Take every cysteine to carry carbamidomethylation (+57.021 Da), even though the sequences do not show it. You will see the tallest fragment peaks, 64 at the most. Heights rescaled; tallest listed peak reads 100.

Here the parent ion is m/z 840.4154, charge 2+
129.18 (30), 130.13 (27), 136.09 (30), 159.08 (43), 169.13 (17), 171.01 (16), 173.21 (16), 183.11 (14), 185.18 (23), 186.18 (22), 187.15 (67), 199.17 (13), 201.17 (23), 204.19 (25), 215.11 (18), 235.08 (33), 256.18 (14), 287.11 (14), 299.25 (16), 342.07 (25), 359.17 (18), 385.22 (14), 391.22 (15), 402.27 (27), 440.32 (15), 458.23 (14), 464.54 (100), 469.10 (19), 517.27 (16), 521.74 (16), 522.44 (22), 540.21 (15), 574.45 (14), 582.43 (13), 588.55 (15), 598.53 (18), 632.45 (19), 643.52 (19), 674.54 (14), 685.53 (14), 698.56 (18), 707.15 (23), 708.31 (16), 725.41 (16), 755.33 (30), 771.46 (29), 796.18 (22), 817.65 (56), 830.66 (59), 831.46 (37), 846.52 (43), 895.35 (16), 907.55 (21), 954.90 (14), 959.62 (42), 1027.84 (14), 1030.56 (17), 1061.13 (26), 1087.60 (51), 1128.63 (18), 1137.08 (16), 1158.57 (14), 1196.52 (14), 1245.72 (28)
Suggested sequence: YAAESAGALTLDDGAVR
Confidence: high
Molecular formula: C71H114N20O27 | Calculated monoisotopic mass: 1678.8162 Da | Mass error: +0.0 ppm | Share of listed intensity explained: 21% | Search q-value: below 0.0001 | From protein: Glutamate 5-kinase (proB, A0R148) | Protein positions: 277-293 | Taxon: Mycolicibacterium smegmatis | Measured neutral mass: 1678.816 Da
Explained peaks:
mz,ion
235.08,b2+
256.18,y2-H2O+
402.27,y4+
517.27,y5+
632.45,y6+
846.52,y8+
907.55,a10+
959.62,y9+
1030.56,y10+ or b11-H2O+
1087.60,y11+
1158.57,y12+
1245.72,y13+

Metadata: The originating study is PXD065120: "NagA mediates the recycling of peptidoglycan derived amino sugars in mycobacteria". Organism(s): Mycolicibacterium smegmatis. Sample conditions: material: whole cells; medium: Middlebrook 7H9; time: mid-exponential phase (OD600 0.8); genotype: wild type. Digest: trypsin. Tandem mass spectra were obtained on Orbitrap Fusion. Expect fragment mass errors of up to 0.5 m/z.